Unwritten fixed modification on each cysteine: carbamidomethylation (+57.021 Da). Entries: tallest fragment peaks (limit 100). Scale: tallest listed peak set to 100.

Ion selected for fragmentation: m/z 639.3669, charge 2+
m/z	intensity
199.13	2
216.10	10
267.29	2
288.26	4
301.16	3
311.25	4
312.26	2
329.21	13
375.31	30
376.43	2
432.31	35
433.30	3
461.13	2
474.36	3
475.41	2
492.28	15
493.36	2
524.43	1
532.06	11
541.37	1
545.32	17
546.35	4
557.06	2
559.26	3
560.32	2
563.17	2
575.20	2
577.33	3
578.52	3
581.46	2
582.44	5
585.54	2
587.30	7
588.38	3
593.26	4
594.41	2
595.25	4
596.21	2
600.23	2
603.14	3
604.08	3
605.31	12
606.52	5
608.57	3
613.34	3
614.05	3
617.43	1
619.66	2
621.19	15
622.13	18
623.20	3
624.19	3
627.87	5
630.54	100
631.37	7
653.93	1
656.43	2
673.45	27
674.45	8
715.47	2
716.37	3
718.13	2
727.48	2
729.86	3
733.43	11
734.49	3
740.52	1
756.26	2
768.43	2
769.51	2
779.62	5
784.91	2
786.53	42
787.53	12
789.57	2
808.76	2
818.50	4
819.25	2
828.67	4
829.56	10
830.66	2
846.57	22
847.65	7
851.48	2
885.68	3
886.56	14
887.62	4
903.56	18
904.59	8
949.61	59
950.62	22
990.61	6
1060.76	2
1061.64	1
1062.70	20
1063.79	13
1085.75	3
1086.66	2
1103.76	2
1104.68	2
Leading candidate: NTLYLQLKER, 55%; alternatively NLTYLQLKER, 20%
Peak annotations for the first candidate: b2-NH3 199.13; b2 216.10; a3 301.16; b3-H2O 311.25; b3 329.21; y3 432.31; y3 13C 433.30; b4-H2O 474.36; b4 492.28; b4 13C 493.36; y8++ 532.06; y4 545.32; y4 13C 546.35; y9++ 582.44; b5-H2O 587.30; b5 605.31; precursor-H2O++ 630.54; y5 673.45; y5 13C 674.45; b6-NH3 716.37; b6 733.43; b6 13C 734.49; y6 786.53; y6 13C 787.53; a7 818.50; b7-NH3 829.56; b7-NH3 13C 830.66; b7 846.57; b7 13C 847.65; y7 949.61; y7 13C 950.62; y8 1062.70; y8 13C 1063.79; b9 1103.76; b9 13C 1104.68

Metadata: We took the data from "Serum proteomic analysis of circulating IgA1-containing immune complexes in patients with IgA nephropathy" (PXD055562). Sample organism: Homo sapiens. The sample: material: blood serum. Digestion of the proteins employed trypsin. Instrument: LTQ Orbitrap Velos. Expect fragment mass errors of up to 0.5 m/z.